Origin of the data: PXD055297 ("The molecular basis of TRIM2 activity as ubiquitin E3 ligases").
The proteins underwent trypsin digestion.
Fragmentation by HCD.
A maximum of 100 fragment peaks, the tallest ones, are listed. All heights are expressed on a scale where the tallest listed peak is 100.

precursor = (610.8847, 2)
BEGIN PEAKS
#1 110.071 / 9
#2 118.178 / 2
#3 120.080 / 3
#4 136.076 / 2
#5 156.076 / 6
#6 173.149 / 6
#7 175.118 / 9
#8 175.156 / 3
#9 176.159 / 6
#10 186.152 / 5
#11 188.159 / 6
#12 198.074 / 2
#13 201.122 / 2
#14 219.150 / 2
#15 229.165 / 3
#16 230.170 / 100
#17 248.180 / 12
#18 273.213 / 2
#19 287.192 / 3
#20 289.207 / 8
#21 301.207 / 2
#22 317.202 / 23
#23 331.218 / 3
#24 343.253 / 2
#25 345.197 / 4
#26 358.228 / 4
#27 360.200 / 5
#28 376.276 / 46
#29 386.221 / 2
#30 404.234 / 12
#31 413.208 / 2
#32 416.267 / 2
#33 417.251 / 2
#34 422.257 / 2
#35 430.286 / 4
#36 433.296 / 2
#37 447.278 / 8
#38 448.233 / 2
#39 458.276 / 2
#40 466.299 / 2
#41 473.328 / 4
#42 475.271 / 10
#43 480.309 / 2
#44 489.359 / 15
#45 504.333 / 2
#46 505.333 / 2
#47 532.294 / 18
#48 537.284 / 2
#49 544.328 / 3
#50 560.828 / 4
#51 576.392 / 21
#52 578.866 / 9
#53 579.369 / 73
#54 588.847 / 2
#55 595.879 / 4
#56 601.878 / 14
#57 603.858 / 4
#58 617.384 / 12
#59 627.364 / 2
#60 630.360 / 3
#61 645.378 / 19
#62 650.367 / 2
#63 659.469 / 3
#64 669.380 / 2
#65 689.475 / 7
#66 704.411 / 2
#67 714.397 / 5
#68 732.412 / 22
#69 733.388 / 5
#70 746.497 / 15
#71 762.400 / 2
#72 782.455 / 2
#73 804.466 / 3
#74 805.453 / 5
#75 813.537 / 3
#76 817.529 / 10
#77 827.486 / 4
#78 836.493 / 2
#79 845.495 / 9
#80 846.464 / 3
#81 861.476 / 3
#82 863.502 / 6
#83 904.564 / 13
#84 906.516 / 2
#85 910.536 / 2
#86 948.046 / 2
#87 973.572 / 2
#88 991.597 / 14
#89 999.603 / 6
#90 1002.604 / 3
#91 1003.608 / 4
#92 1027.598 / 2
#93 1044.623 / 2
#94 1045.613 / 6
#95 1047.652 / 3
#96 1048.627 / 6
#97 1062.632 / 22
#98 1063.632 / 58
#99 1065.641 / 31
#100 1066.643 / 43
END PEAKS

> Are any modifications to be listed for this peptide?
Yes. To report: a TMT 6/10/11-plex tag on the N-terminus and a TMT 6/10/11-plex tag on K8.

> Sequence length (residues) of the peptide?
Number of residues: 8.

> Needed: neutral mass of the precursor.
1219.755 Da; that is (m/z − 1.00728) times 2.

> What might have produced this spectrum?
[TMT6plex]-SSAGLSLK[TMT6plex] (0.99)

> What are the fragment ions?
230.170 = intact tag, 376.276 = y1, 317.202 = b1, 732.412 = b6, 576.392 = y3, 645.378 = b5, 532.294 = b4, 489.359 = y2, 746.497 = y5, 601.878 = p-H2O++, 904.564 = y7, 617.384 = a5, 404.234 = b2, 817.529 = y6, 475.271 = b3, 845.495 = b7, 289.207 = a1, 447.278 = a3, 689.475 = y4, 714.397 = b6-H2O, 827.486 = b7-H2O, 386.221 = b2-H2O, 627.364 = b5-H2O, 704.411 = a6

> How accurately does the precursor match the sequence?
Calculated m/z 610.8844 implies an error of +0.5 ppm.

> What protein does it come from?
Alpha-internexin (Ina, P46660, Mus musculus), residues 440 to 447.

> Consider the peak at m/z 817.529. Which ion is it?
You are looking at y6 at m/z 817.529, which corresponds to the last 6 residues (AGLSLK), charge 1+.